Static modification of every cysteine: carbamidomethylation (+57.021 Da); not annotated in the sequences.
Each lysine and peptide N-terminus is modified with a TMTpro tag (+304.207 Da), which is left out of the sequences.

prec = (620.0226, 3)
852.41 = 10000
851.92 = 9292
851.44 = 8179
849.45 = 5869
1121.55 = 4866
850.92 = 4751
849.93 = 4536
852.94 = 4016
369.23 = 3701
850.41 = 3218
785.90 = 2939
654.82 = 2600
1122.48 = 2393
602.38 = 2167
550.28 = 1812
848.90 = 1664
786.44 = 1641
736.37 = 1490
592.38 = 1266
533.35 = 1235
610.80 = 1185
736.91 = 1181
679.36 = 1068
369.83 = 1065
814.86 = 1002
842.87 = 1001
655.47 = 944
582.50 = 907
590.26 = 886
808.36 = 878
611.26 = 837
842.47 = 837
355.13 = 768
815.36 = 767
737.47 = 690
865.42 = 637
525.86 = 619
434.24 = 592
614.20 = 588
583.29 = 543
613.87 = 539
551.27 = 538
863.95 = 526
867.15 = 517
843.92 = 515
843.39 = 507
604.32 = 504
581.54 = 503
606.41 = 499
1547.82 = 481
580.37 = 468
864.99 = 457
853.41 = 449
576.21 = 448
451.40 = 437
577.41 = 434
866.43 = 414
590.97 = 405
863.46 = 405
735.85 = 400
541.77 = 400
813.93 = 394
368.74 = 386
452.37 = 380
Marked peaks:
mz,ion
369.23,y3-18 or b1^2+
525.86,b4^2+
533.35,y4-17
550.28,y4
551.27,y4 M+1
590.26,b5^2+
614.20,prec-18^3+
654.82,b6^2+
679.36,y5
736.37,b7^2+
785.90,b8^2+
808.36,y6
842.87,b9^2+
1121.55,y9
1122.48,y9 M+1
Candidate: KPSEEEYVIR, probability 99%
Elemental formula: C71[13C]14H138N16[15N]4O25 | Calculated monoisotopic mass: 1857.0493 Da | Matched intensity: 25% | Bonds covered: 7 of 9 | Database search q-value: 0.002 | Observed mass: 1857.046 Da | Order not shown by the fragments: P2-E4

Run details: The sample under study is from Homo sapiens. Chemical proteomic (activity-based protein profiling) study of bicyclopyrrolidine acrylamide stereoprobes to find proteins they engage stereoselectively in human cancer cells, leading to a TRMT112 ligand that acts only in the METTL5 complex. These runs are fractions of one TMT multiplex from protein-directed ABPP in Ramos cells pretreated with non-alkyne competitors or DMSO and then with stereomatched alkyne probes. Cleavage enzyme: trypsin. Fragmentation mode: CID. Low-resolution MS/MS; allow 0.5 m/z on fragment masses.